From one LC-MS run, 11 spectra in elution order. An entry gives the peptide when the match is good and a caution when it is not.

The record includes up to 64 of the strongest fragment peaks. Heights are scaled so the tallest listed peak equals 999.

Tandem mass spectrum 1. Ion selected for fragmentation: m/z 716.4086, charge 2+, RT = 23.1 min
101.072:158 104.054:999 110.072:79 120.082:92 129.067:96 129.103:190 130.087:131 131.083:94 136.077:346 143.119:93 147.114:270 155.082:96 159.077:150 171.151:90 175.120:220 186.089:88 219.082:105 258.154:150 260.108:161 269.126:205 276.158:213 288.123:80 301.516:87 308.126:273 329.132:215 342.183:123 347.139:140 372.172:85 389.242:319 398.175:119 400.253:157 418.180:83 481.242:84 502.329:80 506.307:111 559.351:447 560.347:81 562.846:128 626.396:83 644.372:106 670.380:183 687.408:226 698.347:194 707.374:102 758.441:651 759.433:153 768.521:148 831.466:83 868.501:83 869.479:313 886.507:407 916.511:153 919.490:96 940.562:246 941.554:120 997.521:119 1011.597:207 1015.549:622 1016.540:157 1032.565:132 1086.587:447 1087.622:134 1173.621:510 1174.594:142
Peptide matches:
1. SGYLAGDK(me)LLPQR (90%)
Molecular formula: C64H106N18O19; Precursor error: +10.1 ppm; Neutral mass: 1430.803 Da
Peak annotations: 101.072 [Imm-Q]; 136.077 [Imm-Y]; 175.120 [y1+]; 308.126 [b3+]; 506.307 [y9++]; 562.846 [y10++]; 626.396 [y5+]; 644.372 [y11++]; 768.521 [y6+]; 919.490 [b9+]; 940.562 [y8+]; 1011.597 [y9+]; 1015.549 [b10-NH3+]; 1032.565 [b10+]

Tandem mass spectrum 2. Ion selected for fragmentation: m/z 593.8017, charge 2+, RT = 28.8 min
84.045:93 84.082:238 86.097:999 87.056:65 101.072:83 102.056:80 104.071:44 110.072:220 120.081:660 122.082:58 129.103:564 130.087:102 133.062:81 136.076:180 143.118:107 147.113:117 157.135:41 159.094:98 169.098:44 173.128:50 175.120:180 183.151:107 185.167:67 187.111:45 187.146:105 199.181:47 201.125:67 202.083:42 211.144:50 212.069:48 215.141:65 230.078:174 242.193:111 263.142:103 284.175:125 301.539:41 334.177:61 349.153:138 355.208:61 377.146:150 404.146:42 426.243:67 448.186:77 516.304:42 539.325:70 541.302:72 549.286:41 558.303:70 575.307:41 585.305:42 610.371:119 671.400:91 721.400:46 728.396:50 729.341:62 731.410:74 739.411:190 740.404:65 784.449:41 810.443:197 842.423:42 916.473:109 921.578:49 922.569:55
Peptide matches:
1. (fo)-SNFAEALAAHK (90%)
Molecular formula: C52H79N15O17; Precursor error: +9.3 ppm; Neutral mass: 1185.589 Da
Peak annotations: 84.045 [Imm-E-H2O]; 84.082 [Imm-K-NH3]; 86.097 [Imm-L/I]; 87.056 [Imm-N]; 102.056 [Imm-E]; 110.072 [Imm-H]; 120.081 [Imm-F]; 129.103 [y1-H2O+]; 130.087 [y1-NH3+]; 147.113 [y1+]; 202.083 [a2+]; 212.069 [b2-H2O+]; 230.078 [b2+]; 284.175 [y2+]; 349.153 [a3+]; 355.208 [y3+]; 377.146 [b3+]; 426.243 [y4+]; 448.186 [b4+]; 539.325 [y5+]; 610.371 [y6+]; 721.400 [y7-H2O+]; 739.411 [y7+]; 810.443 [y8+]

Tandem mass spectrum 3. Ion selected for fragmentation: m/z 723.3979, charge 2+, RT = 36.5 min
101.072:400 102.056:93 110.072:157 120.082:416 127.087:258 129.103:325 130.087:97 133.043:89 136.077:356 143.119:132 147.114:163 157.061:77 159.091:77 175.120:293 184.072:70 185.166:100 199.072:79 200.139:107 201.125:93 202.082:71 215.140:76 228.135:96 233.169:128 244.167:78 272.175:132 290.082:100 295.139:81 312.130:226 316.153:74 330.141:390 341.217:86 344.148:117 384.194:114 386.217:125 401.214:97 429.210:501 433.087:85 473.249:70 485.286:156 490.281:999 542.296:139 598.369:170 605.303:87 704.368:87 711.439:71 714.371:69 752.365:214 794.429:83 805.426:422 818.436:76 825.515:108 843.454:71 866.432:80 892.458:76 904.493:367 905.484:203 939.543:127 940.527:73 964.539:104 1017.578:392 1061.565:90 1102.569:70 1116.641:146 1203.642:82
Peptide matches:
1. (cam)-GSQVLVTVDPAFR (75%)
Neutral mass: 1444.781 Da
Peak annotations: 101.072 [Imm-Q]; 120.082 [Imm-F]; 175.120 [y1+]; 184.072 [b2-H2O+]; 200.139 [QV-CO internal]; 201.125 [VT internal]; 202.082 [b2+]; 228.135 [QV internal]; 312.130 [b3-H2O+]; 316.153 [TVD internal]; 330.141 [b3+]; 341.217 [QVL internal]; 401.214 [a4+]; 429.210 [b4+]; 473.249 [y4-NH3+]; 490.281 [y4+]; 542.296 [b5+]; 605.303 [y5+]; 704.368 [y6+]; 805.426 [y7+]; 904.493 [y8+]; 1017.578 [y9+]; 1116.641 [y10+]

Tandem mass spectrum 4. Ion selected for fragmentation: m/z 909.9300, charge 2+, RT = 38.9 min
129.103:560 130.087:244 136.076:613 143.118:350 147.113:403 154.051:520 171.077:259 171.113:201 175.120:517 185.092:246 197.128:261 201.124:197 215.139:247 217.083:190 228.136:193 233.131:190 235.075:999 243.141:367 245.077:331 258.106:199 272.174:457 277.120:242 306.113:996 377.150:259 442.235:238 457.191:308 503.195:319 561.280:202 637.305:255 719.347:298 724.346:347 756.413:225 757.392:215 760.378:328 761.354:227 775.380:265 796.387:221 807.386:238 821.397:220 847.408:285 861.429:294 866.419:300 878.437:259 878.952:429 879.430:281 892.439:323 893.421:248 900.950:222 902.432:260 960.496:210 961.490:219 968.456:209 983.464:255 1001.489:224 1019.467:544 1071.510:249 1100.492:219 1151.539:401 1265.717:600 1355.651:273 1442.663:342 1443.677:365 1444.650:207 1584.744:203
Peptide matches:
1. SM(ox)AASGNLGH(cam)TPFVDEL (70%)
Neutral mass: 1817.845 Da
Peak annotations: 171.077 [b2-CH4SO+]; 235.075 [b2+]; 306.113 [b3+]; 377.150 [b4+]; 503.195 [b6-H2O+]; 719.347 [y6+]; 866.419 [y16++]; 1071.510 [y9+]; 1100.492 [b11+]; 1355.651 [y12+]; 1442.663 [y13+]; 1443.677 [b14+]; 1584.744 [y15+]

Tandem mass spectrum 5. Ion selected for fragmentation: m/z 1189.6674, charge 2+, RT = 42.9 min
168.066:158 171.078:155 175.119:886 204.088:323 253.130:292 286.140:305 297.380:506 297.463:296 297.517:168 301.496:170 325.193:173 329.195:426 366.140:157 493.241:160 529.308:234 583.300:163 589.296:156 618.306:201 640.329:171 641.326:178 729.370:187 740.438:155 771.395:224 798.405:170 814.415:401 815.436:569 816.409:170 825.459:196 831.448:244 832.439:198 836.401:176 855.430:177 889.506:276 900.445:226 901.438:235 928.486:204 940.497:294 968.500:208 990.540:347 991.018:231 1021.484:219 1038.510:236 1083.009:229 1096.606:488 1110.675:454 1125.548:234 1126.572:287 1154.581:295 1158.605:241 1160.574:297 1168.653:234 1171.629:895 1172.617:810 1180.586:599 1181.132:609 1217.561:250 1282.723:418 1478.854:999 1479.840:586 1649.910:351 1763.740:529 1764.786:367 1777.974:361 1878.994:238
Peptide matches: unidentified
Neutral mass: 2377.320 Da

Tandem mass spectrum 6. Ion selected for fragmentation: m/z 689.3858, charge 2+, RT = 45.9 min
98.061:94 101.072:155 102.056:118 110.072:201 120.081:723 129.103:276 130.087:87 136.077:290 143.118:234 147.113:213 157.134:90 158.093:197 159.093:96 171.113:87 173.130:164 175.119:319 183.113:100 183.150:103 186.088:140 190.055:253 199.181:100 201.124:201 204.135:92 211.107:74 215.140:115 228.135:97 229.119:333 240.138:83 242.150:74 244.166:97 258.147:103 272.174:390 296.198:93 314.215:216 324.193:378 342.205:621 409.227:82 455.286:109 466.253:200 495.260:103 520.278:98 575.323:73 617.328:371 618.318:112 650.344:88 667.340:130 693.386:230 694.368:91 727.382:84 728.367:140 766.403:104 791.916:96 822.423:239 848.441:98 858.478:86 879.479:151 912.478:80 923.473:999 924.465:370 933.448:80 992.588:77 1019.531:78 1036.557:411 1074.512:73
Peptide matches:
1. (fo)-VTLITENLGHPR (85%)
Molecular formula: C60H100N18O19; Precursor error: +11.5 ppm; Neutral mass: 1376.757 Da
Peak annotations: 102.056 [Imm-E]; 110.072 [Imm-H]; 143.118 [LG-CO internal]; 158.093 [y1-NH3+]; 171.113 [LG internal]; 175.119 [y1+]; 201.124 [a2+]; 211.107 [b2-H2O+]; 215.140 [TL internal]; 228.135 [NL internal]; 229.119 [b2+]; 272.174 [y2+]; 324.193 [b3-H2O+]; 342.205 [b3+]; 409.227 [y3+]; 455.286 [b4+]; 466.253 [y4+]; 575.323 [y10++]; 617.328 [y11-NH3++]; 693.386 [y6+]; 822.423 [y7+]; 923.473 [y8+]; 1019.531 [y9-NH3+]; 1036.557 [y9+]

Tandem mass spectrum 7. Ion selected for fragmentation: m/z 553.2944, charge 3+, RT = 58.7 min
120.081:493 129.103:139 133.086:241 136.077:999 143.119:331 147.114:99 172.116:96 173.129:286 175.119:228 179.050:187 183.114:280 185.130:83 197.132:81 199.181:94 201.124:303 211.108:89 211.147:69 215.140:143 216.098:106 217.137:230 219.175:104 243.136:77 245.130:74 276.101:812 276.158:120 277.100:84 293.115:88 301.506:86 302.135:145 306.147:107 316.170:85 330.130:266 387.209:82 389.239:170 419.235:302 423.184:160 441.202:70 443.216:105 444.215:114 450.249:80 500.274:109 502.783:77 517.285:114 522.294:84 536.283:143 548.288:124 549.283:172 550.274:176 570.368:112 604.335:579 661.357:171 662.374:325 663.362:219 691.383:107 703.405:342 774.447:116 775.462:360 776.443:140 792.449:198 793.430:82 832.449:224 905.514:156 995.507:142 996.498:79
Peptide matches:
1. MLAAYLYEVSQLK(me)D (70%)
2. MLAAYLYEVSQLKD(me) (20%)
The peaks do not settle the modification site.
Neutral mass: 1656.861 Da
Peak annotations for the leading candidate: 136.077 [Imm-Y]; 217.137 [a2+]; 245.130 [b2+]; 276.158 [y2+]; 306.147 [AAY internal]; 316.170 [b3+]; 387.209 [b4+]; 389.239 [y3+]; 419.235 [LAAY internal]; 444.215 [EVSQ internal]; 500.274 [y4-NH3+]; 550.274 [b5+]; 604.335 [y5+]; 663.362 [b6+]; 703.405 [y6+]; 832.449 [y7+]; 995.507 [y8+]

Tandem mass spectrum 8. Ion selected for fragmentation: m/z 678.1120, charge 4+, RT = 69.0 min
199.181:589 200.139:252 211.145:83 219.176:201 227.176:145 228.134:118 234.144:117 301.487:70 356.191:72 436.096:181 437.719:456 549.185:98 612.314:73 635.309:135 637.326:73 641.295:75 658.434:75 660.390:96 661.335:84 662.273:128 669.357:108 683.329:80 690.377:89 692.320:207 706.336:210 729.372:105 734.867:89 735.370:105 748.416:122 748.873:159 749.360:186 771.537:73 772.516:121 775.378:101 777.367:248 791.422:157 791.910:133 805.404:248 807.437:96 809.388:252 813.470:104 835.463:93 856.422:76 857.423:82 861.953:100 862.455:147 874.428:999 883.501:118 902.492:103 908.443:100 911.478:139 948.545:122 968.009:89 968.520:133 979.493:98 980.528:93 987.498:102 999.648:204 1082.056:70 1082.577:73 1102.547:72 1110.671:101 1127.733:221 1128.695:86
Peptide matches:
1. LIC(cam)C(cam)DILDVLDK(me)HLIPAANTGESK (70%)
2. LIC(cam)C(cam)DILDVLD(me)KHLIPAANTGESK (10%)
3. LIC(cam)C(cam)DILD(me)VLDKHLIPAANTGESK (5%)
The peaks do not settle the modification site.
Neutral mass: 2708.419 Da
Peak annotations for the leading candidate: 199.181 [a2+]; 211.145 [IP internal]; 227.176 [b2+]; 234.144 [y2+]; 436.096 [C(cam)C(cam)D internal]; 437.719 [y9++]; 635.309 [y6+]; 662.273 [b5+]; 690.377 [y13++]; 706.336 [y7+]; 777.367 [y8+]; 805.404 [b13++]; 856.422 [y9-H2O+]; 857.423 [y9-H2O+ iso1]; 861.953 [b14++]; 862.455 [b14++ iso1]; 874.428 [y9+]; 902.492 [y17-H2O++]; 911.478 [y17++]; 987.498 [y10+]; 1082.577 [y11-H2O+]; 1102.547 [b9+]

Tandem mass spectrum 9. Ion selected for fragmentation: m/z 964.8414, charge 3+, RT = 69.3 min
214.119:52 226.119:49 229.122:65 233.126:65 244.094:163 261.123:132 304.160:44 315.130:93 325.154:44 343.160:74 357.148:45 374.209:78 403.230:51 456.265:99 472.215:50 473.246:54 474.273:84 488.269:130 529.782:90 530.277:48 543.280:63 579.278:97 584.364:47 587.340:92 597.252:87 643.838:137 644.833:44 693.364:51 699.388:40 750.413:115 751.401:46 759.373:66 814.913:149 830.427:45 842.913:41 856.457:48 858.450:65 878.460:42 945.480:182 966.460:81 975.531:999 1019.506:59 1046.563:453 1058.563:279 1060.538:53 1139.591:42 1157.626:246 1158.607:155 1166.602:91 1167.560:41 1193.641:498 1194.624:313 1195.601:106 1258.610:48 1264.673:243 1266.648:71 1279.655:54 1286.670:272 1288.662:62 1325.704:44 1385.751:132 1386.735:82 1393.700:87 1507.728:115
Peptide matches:
1. AGLSLK(me)DMDLVEVNEAFAPQYLAVER (50%)
2. AGLSLKD(me)MDLVEVNEAFAPQYLAVER (15%)
3. AGLSLKDMD(me)LVEVNEAFAPQYLAVER (15%)
The peaks do not settle the modification site.
Neutral mass: 2891.502 Da
Peak annotations for the leading candidate: 214.119 [VN internal]; 226.119 [PQ internal]; 229.122 [y4-NH3++]; 244.094 [NE internal]; 304.160 [y2+]; 315.130 [NEA internal]; 325.154 [EVN-H2O internal]; 343.160 [EVN internal]; 403.230 [y3+]; 456.265 [y4-H2O+]; 473.246 [b9++]; 474.273 [y4+]; 488.269 [y8++]; 529.782 [b10++]; 587.340 [y5+]; 643.838 [b12++]; 693.364 [b13++]; 750.413 [y6+]; 814.913 [b15++]; 878.460 [y7+]; 945.480 [b9+]; 975.531 [y8+]; 1046.563 [y9+]; 1058.563 [b10+]; 1139.591 [b11-H2O+]; 1157.626 [b11+]; 1193.641 [y10+]; 1264.673 [y11+]; 1286.670 [b12+]; 1385.751 [b13+]; 1393.700 [y12+]; 1507.728 [y13+]

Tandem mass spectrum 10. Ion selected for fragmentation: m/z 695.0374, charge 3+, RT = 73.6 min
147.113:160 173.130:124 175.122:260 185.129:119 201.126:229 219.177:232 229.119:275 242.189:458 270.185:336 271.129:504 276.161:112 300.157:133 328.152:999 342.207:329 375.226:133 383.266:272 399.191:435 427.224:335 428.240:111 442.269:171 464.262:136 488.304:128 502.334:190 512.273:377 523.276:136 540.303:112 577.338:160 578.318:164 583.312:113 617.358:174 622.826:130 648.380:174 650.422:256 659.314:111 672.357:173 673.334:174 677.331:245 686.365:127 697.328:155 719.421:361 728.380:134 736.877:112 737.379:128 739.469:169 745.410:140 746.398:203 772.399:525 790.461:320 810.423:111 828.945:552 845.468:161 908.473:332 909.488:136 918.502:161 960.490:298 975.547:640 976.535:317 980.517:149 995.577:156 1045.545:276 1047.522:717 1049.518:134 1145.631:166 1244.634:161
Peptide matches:
1. (fo)-LEGVLAEVAQHYQDTLIR (85%)
Molecular formula: C92H147N25O30; Precursor error: +7.6 ppm; Neutral mass: 2082.090 Da
Peak annotations: 175.122 [y1+]; 271.129 [b2+]; 300.157 [a3+]; 328.152 [b3+]; 427.224 [b4+]; 502.334 [y4+]; 523.276 [y8++]; 540.303 [b5+]; 617.358 [y5+]; 622.826 [y10++]; 672.357 [y11++]; 728.380 [y6-NH3+]; 736.877 [y12++]; 737.379 [y12++ iso1]; 745.410 [y6+]; 772.399 [y13++]; 828.945 [y14++]; 908.473 [y7+]; 1045.545 [y8+]; 1244.634 [y10+]

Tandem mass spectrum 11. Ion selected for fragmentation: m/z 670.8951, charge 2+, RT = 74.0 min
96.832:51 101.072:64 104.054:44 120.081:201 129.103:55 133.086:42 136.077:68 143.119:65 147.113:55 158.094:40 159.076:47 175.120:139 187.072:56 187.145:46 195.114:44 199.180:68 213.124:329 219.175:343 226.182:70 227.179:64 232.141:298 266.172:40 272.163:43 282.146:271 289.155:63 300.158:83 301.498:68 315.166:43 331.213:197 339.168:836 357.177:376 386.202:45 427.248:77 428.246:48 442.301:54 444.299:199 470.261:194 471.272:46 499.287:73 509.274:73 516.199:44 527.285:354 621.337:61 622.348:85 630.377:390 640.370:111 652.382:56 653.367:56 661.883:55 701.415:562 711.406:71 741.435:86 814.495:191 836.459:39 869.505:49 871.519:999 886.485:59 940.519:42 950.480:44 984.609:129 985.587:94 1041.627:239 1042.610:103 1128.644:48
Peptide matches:
1. (fo)-IASGLGLAWIVGR (90%)
Molecular formula: C62H101N17O16; Precursor error: +10.8 ppm; Neutral mass: 1339.776 Da
Peak annotations: 158.094 [y1-NH3+]; 159.076 [AS internal]; 175.120 [y1+]; 195.114 [b2-H2O+]; 213.124 [b2+]; 232.141 [y2+]; 272.163 [a3+]; 282.146 [b3-H2O+]; 300.158 [b3+]; 315.166 [SGLG internal]; 331.213 [y3+]; 339.168 [b4-H2O+]; 357.177 [b4+]; 444.299 [y4+]; 470.261 [b5+]; 499.287 [a6+]; 509.274 [b6-H2O+]; 527.285 [b6+]; 622.348 [b7-H2O+]; 630.377 [y5+]; 640.370 [b7+]; 661.883 [parent-H2O++]; 701.415 [y6+]; 711.406 [b8+]; 814.495 [y7+]; 871.519 [y8+]; 984.609 [y9+]; 1041.627 [y10+]; 1128.644 [y11+]

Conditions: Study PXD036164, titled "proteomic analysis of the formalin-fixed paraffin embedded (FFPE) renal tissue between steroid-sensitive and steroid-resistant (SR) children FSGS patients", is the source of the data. Sampled organism(s): Homo sapiens. Pediatric focal segmental glomerulosclerosis patients were compared by steroid response to find proteins and pathways linked to steroid resistance. Formalin-fixed paraffin-embedded renal biopsies from steroid-sensitive and steroid-resistant patients were profiled by label-free LC-MS/MS proteomics. Conditions of this sample: material: kidney biopsy, formalin-fixed paraffin-embedded; clinical group: focal segmental glomerulosclerosis (children). Digestion was done with trypsin. MS2 spectra: HCD, acquired on Q Exactive HF.